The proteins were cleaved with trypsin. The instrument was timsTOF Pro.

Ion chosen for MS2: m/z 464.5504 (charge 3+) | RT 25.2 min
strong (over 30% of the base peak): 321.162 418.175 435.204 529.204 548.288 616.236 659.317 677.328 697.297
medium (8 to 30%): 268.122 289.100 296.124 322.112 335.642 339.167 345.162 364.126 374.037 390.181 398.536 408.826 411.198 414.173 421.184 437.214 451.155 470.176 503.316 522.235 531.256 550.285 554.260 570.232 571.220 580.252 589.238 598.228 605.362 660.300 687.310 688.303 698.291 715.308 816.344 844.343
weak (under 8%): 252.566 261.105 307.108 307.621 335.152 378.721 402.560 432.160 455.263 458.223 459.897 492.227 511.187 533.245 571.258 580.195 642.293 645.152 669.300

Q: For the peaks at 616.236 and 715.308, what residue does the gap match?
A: Gap: 99.072 | Match: valine (V) | Residue mass: 99.068

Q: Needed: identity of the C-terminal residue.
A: Lysine [K].

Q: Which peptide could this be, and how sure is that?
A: FEHDSVELNC(pam)K
Estimated confidence: 0.99

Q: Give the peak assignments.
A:
- 616.236: b5
- 435.204: y3
- 548.288: y4
- 677.328: y5
- 697.297: b6-H2O
- 321.162: y2
- 659.317: y5-H2O
- 529.204: b4
- 418.175: y3-NH3
- 844.343: b7
- 598.228: b5-H2O
- 715.308: b6
- 687.310: a6
- 414.173: b3
- 531.256: y4-NH3
- 339.167: y5^2
- 660.300: y5-NH3
- 511.187: b4-H2O

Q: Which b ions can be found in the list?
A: b3, b4, b5, b6 and b7.